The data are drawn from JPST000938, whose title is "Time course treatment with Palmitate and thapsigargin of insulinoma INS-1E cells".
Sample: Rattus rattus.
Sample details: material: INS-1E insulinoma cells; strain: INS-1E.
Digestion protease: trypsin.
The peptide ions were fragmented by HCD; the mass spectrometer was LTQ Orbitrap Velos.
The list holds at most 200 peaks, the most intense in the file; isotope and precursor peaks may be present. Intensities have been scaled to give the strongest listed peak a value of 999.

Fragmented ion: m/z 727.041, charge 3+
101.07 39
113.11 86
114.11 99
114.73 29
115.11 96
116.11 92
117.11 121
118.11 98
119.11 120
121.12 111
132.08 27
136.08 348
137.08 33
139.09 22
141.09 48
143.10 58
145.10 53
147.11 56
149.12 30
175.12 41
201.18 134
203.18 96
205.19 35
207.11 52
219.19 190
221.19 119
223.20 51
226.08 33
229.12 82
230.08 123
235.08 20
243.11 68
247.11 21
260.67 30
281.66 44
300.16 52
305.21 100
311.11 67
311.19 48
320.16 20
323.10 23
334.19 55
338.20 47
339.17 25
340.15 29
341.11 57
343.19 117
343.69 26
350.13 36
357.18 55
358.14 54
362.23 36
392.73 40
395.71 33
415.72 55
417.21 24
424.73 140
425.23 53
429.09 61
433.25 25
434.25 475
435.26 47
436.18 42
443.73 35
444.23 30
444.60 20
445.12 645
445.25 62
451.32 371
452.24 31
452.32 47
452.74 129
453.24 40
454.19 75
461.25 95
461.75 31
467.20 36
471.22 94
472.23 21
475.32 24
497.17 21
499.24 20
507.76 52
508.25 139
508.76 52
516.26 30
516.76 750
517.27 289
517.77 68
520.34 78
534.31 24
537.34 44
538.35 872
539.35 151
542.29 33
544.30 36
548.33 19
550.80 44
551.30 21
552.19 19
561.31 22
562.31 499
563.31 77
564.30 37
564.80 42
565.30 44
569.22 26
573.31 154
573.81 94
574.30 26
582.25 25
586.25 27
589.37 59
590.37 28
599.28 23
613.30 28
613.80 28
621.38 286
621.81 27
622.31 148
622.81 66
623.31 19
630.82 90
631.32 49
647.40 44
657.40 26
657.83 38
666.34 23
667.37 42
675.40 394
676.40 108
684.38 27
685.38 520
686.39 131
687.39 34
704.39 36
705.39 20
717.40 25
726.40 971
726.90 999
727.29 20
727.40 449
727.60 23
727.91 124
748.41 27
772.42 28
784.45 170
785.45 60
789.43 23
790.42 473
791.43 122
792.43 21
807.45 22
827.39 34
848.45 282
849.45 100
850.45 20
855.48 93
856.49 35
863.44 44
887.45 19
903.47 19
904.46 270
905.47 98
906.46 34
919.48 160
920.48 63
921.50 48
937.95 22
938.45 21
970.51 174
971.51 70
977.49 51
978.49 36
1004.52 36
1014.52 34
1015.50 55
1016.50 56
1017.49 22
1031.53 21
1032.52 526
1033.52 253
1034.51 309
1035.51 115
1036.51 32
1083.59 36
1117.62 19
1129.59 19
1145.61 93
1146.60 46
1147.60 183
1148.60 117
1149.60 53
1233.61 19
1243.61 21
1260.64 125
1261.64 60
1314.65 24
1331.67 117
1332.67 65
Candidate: [iTRAQ8plex]-EQLDNQLDAYM[Oxidation]SK[iTRAQ8plex]
Conf.: 99%
Elemental formula: C79[13C]14H151N23[15N]2O32S | Calculated mass: 2178.1088 Da | Intensity explained: 58% | Backbone bonds with an ion: 12 of 12 | Measured neutral mass: 2178.101 Da
Assigned peaks: 451.32 y1, 538.35 y2, 685.38 y3, 343.19 y3(2+), 848.45 y4, 424.73 y4(2+), 919.48 y5, 1034.51 y6, 1147.60 y7, 574.30 y7(2+), 434.25 b1, 562.31 b2, 675.40 b3, 790.42 b4, 904.46 b5, 1032.52 b6, 1145.61 b7, 1260.64 b8, 1331.67 b9, 520.34 y2-H2O, 260.67 y2-H2O(2+), 621.38 y3-CH4SO, 667.37 y3-H2O, 311.19 y3-CH4SO(2+), 334.19 y3-H2O(2+), 784.45 y4-CH4SO, 392.73 y4-CH4SO(2+), 415.72 y4-H2O(2+), 855.48 y5-CH4SO, 970.51 y6-CH4SO, 1016.50 y6-H2O, 1083.59 y7-CH4SO, 1129.59 y7-H2O, 565.30 y7-H2O(2+), 544.30 b2-H2O, 772.42 b4-H2O, 887.45 b5-NH3, 1014.52 b6-H2O, 1015.50 b6-NH3, 1243.61 b8-NH3, 1314.65 b9-NH3, 534.31 a2, 647.40 a3, 1004.52 a6, 1117.62 a7, 229.12 internal-LD, 230.08 internal-DN, 235.08 internal-M[Oxidation]S, 243.11 internal-NQ, 300.16 internal-LDA, 311.11 internal-YM[Oxidation], 350.13 internal-DAY, 357.18 internal-QLD, 358.14 internal-DNQ, 471.22 internal-QLDN, 497.17 internal-DAYM[Oxidation], 101.07 immonium Q, 136.08 immonium Y, 305.21 tag ion, 113.11 reporter, 114.11 reporter, 115.11 reporter, 116.11 reporter, 117.11 reporter, 118.11 reporter, 119.11 reporter, 121.12 reporter, 137.08 immonium Y iso1, 343.69 y3(2+) iso1, 425.23 y4(2+) iso1, 435.26 b1 iso1, 452.32 y1 iso1, 472.23 internal-QLDN iso1, 539.35 y2 iso1, 563.31 b2 iso1, 676.40 b3 iso1, 686.39 y3 iso1, 687.39 y3 iso2, 785.45 y4-CH4SO iso1, 791.43 b4 iso1, 792.43 b4 iso2, 849.45 y4 iso1, 850.45 y4 iso2, 856.49 y5-CH4SO iso1, 905.47 b5 iso1, 906.46 b5 iso2, 920.48 y5 iso1, 921.50 y5 iso2, 971.51 y6-CH4SO iso1, 1017.49 y6-H2O iso1, 1033.52 b6 iso1, 1035.51 y6 iso1, 1036.51 y6 iso2, 1146.60 b7 iso1, 1148.60 y7 iso1, 1149.60 y7 iso2, 1261.64 b8 iso1, 1332.67 b9 iso1